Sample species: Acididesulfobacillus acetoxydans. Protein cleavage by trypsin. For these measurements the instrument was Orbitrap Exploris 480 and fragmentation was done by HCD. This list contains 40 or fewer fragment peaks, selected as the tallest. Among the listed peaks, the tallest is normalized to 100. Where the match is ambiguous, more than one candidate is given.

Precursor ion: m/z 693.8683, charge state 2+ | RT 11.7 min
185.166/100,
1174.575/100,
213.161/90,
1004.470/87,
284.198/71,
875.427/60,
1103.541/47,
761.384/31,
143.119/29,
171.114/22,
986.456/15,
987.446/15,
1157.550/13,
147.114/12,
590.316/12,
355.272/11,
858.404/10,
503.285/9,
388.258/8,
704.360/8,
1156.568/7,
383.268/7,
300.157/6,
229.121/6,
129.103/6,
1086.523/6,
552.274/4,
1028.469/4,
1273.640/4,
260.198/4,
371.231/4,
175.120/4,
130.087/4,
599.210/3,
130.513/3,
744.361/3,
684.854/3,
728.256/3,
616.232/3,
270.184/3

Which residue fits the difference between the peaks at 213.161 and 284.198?
Here the gap is 71.037, a match for alanine (A) with its residue mass of 71.037.

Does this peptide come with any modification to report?
No, none.

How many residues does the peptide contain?
13 amino acid residues.

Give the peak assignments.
{"y1 +K": 147.114, "y2 +I": 260.198, "y3 +Q": 388.258, "y4 +D": 503.285, "y5 +S": 590.316, "y6 +N": 704.360, "y7 +G": 761.384, "y8 +N": 875.427, "y9 +E": 1004.470, "y10 +V": 1103.541, "y10^2": 552.274, "y11 +A": 1174.575, "y12 +V": 1273.640, "b2 +IV": 213.161, "b3 +A": 284.198, "b4 +V": 383.268, "y1-H2O": 129.103, "y1-NH3": 130.087, "y3-NH3": 371.231, "y7-NH3": 744.361, "y8-NH3": 858.404, "y9-H2O": 986.456, "y9-NH3": 987.446, "y11-H2O": 1156.568, "y11-NH3": 1157.550, "a2": 185.166, "a4": 355.272, "internal VA-CO": 143.119, "internal VA": 171.114, "internal VE": 229.121, "internal VAV": 270.184, "internal AVE": 300.157}

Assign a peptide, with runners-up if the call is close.
IVAVENGNSDQIK (secure, 99%)

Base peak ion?
For m/z 185.166, the assignment is a2: the first 2 residues (IV), charge 1+, minus CO.

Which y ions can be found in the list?
y1, y2, y3, y4, y5, y6, y7, y8, y9, y10, y11 and y12.

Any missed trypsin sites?
Missed cleavages: none.